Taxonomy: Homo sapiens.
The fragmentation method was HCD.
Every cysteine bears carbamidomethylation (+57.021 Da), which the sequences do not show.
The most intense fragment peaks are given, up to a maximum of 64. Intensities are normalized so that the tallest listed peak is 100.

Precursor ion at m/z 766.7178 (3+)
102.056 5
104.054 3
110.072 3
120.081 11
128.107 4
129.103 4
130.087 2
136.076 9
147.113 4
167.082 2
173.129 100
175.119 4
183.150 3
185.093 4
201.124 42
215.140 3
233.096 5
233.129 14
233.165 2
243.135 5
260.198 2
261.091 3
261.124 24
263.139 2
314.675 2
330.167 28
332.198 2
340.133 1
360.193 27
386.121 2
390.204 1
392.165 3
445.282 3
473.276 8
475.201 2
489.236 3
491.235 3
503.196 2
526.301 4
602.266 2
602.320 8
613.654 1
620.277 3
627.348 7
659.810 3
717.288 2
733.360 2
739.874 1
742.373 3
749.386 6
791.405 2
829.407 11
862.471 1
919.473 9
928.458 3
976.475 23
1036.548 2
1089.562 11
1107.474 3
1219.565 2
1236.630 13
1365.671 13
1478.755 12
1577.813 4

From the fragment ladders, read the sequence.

Precursor m/z 766.7178, charge 3+, neutral mass 2297.132 Da.

y ladder as read from the C-terminus, with water plus a proton (19.018) as the base:
y1 147.113: +128.095 = K
y2 260.198: +113.085 = L/I
y4 526.301: +266.103 = a gap (could be E + H, in either order)
y5 627.348: +101.047 = T
y6 742.373: +115.025 = D
y7 829.407: +87.034 = S
y8 976.475: +147.068 = F
y9 1089.562: +113.087 = L/I
y10 1236.630: +147.068 = F
y11 1365.671: +129.041 = E
y12 1478.755: +113.084 = L/I
y13 1577.813: +99.058 = V
How far from the last y ion to MH+? 720.33 = a stretch of undetermined residues

Starting from a proton (1.007), the b series reads from the N-terminus:
b2 201.124: +200.117 = a gap (could be L/I + S, or T + V, in either order)
b3 330.167: +129.043 = E

Given the precursor mass, the b ion at 330.167 and the y ion at 1577.813 break bonds that are 391.17 apart: a stretch of undetermined residues

Result: [200.117 Da]E[391.17 Da]VLEFLFSDT[266.103 Da]LK, incomplete where a mass is shown. Read L as L or I.

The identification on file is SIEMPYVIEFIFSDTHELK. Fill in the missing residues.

- SI: calculated 200.116, observed 200.117
- MPY: calculated 391.157, observed 391.17
- HE: calculated 266.102, observed 266.103
Peptide mass: 2297.129 Da (calculated).

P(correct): 99%
Fragment matches: 102.06 is imm E, 104.05 is imm M, 110.07 is imm H, 120.08 is imm F, 129.10 is y1-H2O, 130.09 is y1-NH3, 136.08 is imm Y, 147.11 is y1, 173.13 is a2, 201.12 is b2, 215.14 is IE-CO internal, 233.10 is EM-CO internal, 233.13 is PY-CO internal, 243.14 is IE internal, 260.20 is y2, 261.09 is EM internal, 261.12 is PY internal, 263.14 is YV internal, 330.17 is b3, 360.19 is PYV internal, 390.20 is IEF internal, 392.17 is MPY internal, 473.28 is PYVI internal, 491.24 is MPYV internal, 526.30 is y4, 602.32 is PYVIE internal, 627.35 is y5, 739.87 is y12++, 742.37 is y6, 749.39 is PYVIEF internal, 829.41 is y7, 919.47 is y15++, 976.48 is y8, 1089.56 is y9, 1236.63 is y10, 1365.67 is y11, 1478.76 is y12, 1577.81 is y13